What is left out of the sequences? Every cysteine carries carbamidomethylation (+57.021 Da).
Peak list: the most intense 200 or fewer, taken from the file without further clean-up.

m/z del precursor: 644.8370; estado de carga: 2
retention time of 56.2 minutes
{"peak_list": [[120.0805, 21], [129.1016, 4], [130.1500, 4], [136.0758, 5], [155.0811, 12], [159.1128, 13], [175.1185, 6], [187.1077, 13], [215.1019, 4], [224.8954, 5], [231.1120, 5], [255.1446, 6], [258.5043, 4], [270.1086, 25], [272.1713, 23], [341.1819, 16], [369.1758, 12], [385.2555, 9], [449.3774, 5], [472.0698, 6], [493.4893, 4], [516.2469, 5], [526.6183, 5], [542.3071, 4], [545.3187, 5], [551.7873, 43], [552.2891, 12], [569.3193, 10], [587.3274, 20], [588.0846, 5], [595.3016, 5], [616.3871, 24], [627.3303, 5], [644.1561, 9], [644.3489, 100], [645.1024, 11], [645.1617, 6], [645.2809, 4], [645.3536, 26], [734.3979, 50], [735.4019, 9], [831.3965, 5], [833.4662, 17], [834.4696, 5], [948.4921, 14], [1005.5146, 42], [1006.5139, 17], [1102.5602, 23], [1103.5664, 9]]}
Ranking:
* VSPGDVFW[Oxidation]IPR: 90%
PTMs: oxidation on W8 | Theoretical neutral mass: 1287.6612 Da | Explained intensity: 64% | Cleavages seen: 10 of 10 | Measured neutral mass: 1287.659 Da
Peaks accounted for: y5 = 734.3979; y9^2 = 551.7873; y8 = 1005.5146; int. PGD = 270.1086; y9 = 1102.5602; y2 = 272.1713; imm. F = 120.0805; y4 = 587.3274; y8 isotope = 1006.5139; y6 = 833.4662; b4 = 341.1819; y7 = 948.4921; b2 = 187.1077; a2 = 159.1128; y9^2 isotope = 552.2891; int. PGDV = 369.1758; int. PG = 155.0811; y4-H2O = 569.3193; y5 isotope = 735.4019; y3 = 385.2555; y9 isotope = 1103.5664; y1 = 175.1185; y2-NH3 = 255.1446; y10^2 = 595.3016; int. PGDVF = 516.2469; y6 isotope = 834.4696; int. DV = 215.1019

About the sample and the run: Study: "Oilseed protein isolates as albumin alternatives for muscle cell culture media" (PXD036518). Conditions of this sample: organism: Brassica napus; material: rapeseed protein isolate; extract: alkaline extraction, acid precipitation, soluble at pH 7.2, ultrafiltration 3 kDa. Digestion enzyme: trypsin. The peptide ions were fragmented by HCD; the mass spectrometer was Orbitrap Exploris 480.